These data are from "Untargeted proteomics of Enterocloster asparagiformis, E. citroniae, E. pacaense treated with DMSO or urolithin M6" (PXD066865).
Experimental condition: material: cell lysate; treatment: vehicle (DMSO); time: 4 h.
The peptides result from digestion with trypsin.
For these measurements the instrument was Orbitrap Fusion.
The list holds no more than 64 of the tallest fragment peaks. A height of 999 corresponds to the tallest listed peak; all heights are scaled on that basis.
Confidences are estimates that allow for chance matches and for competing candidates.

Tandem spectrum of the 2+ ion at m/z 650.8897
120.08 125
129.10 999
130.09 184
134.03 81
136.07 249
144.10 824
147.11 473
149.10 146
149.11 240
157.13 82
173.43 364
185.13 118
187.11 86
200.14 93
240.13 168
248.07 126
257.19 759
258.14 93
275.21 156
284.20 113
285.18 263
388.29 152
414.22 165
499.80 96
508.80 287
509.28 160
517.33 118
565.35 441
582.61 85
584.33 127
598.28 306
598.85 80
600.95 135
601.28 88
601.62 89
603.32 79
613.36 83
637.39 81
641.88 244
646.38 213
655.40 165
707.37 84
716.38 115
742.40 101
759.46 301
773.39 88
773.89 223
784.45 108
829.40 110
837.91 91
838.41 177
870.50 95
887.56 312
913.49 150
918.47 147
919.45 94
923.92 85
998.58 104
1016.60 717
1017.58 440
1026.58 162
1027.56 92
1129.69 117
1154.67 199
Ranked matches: not identified
Neutral mass: 1299.765 Da